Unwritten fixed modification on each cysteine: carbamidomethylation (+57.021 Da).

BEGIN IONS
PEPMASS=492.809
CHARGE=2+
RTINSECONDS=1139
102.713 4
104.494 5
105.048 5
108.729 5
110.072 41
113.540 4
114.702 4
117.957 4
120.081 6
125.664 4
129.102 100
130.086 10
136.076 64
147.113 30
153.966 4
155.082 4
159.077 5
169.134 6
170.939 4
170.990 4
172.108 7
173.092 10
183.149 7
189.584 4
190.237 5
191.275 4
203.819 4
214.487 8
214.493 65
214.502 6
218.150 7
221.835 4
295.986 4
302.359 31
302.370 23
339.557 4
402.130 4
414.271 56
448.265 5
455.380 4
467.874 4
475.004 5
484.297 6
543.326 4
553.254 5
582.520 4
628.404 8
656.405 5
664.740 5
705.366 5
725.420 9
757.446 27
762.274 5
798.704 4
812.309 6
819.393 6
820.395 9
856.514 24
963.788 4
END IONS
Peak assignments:
mz,ion
129.10,y1-H2O
414.27,y4
147.11,y1
757.45,y7
856.51,y8
130.09,y1-NH3
725.42,b7
628.40,y6
484.30,precursor-NH3²⁺
Sequence: KVETIPGIK (prob. 99%)
Backbone bonds with an ion: 6 of 8
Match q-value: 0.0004
Neutral mass: 983.603 Da

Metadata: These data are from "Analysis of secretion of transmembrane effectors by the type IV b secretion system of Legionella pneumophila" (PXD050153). Source organism: Legionella pneumophila. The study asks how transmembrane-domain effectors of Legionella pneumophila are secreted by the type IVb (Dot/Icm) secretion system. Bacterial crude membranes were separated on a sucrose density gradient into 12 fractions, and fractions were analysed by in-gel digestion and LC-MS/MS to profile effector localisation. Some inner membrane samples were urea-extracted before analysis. The protease used was trypsin. For these measurements the instrument was Q Exactive and fragmentation was done by HCD.